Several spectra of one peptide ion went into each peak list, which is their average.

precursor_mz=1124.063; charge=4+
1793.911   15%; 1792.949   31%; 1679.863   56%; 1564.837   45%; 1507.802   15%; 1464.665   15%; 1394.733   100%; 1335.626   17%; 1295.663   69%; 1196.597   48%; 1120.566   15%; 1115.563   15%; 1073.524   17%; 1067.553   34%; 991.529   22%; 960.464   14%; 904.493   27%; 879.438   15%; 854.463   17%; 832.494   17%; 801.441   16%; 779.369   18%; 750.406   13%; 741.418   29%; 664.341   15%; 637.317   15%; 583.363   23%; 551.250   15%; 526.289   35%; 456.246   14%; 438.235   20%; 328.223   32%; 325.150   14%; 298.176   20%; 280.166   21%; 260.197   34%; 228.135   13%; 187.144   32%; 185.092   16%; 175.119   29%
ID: LGEHNIDVLEGNEQFIN[+0.9840]AAKIITHPNFN[+0.9840]GNTLDNDIM[+15.9949]LIK - 10%; alternatively LGEHNIDVLEGNEQFINAAKIITHPN[+0.9840]FN[+0.9840]GNTLDNDIM[+15.9949]LIK - 10%; alternatively LGEHNIDVLEGNEQFINAAKIITHPNFN[+0.9840]GN[+0.9840]TLDNDIM[+15.9949]LIK - 10%; alternatively LGEHNIDVLEGN[+0.9840]EQFINAAKIITHPNFN[+0.9840]GNTLDNDIM[+15.9949]LIK - 10%; alternatively anything else - 60%
Too few site-determining ions to place the modification firmly.
Fragment ions (best match):
y2: 260.197
y3++: 187.144
b9: 991.529
b7: 779.369
b6: 664.341
b10: 1120.566
b12-H2O++: 637.317
y8-NH3: 960.464

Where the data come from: The specimen is from Escherichia coli. Fragmentation = HCD.